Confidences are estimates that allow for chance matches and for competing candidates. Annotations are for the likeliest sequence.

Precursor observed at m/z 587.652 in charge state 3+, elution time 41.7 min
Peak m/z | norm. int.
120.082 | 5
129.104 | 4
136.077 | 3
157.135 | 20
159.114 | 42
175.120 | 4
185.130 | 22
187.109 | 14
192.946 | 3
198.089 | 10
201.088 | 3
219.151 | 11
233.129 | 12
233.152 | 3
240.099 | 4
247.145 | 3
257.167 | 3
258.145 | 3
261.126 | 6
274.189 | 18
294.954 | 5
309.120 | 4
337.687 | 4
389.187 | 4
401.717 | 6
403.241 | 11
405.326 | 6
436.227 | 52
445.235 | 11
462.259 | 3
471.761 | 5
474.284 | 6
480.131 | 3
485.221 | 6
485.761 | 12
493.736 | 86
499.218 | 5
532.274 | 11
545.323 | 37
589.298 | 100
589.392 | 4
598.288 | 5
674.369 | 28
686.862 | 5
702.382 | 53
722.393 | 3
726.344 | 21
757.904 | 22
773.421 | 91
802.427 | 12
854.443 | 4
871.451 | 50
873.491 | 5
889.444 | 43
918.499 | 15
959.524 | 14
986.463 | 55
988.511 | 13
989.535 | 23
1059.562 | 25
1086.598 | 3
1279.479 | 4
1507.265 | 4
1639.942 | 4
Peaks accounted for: 589.30: y(5) | 773.42: y(7) | 702.38: y(6) | 436.23: b(8)-18^2 | 871.45: b(8)-18 | 159.11: internal-SV-28 | 545.32: b(5) | 674.37: b(6) | 1059.56: b(10) | 185.13: internal-AL | 157.14: internal-AL-28 | 274.19: y(2) | 187.11: internal-SV | 959.52: y(9) | 802.43: b(7) | 485.76: b(9)-18^2 | 445.24: b(8)^2 | 532.27: y(4) | 219.15: internal-FV-28 | 401.72: b(7)^2 | 474.28: b(4) | 120.08: imm(F) | 175.12: y(1) | 337.69: b(6)^2 | 201.09: internal-AE | 258.15: internal-SVA | 247.15: internal-FV
Potential peptides: {"RFVAAEQSVALGEEVR": "99%"}
Chemical formula: C76H125N23O25; Theoretical neutral mass: 1759.9217 Da; From protein: Heat shock 70 kDa protein 12B (HSPA12B, Q96MM6); Residues: 576-591; Observed mass: 1759.934 Da; Order not shown by the fragments: R1-A4

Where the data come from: Species: Homo sapiens. Fragmentation was done with HCD.